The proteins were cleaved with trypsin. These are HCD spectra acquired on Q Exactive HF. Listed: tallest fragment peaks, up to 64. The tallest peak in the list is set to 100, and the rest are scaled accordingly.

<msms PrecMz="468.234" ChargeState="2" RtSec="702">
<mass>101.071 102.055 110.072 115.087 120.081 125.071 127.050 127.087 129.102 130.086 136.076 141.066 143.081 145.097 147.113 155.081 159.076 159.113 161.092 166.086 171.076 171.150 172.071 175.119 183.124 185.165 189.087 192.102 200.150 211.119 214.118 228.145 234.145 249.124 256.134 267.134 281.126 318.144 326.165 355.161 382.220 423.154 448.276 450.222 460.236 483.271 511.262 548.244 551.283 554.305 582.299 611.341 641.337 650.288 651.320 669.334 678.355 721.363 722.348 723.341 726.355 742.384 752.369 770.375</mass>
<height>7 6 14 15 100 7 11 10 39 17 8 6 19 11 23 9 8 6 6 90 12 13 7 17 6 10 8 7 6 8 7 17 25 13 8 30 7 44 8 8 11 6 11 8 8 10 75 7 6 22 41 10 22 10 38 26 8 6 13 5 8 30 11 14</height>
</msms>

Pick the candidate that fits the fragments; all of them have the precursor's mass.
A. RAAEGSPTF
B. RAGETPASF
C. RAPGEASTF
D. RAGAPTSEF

Candidate C, RAPGEASTF. b and y ion matches: 5 for A, 3 for B, 9 for C and 5 for D.

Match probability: 99%
Labelled peaks: 102.055 imm. E | 120.081 imm. F | 127.087 internal-PG-CO | 141.066 internal-AS-H2O | 155.081 internal-PG | 159.076 internal-AS | 161.092 internal-ST-CO | 166.086 y1 | 171.076 internal-ST-H2O | 189.087 internal-ST | 200.150 a2 | 211.119 b2-NH3 | 228.145 b2 | 249.124 y2-H2O | 256.134 b5++ | 267.134 y2 | 326.165 b7-H2O++ | 355.161 internal-APGE | 382.220 b4 | 511.262 b5 | 554.305 a6 | 582.299 b6 | 641.337 a7 | 651.320 b7-H2O | 669.334 b7 | 742.384 a8 | 752.369 b8-H2O | 770.375 b8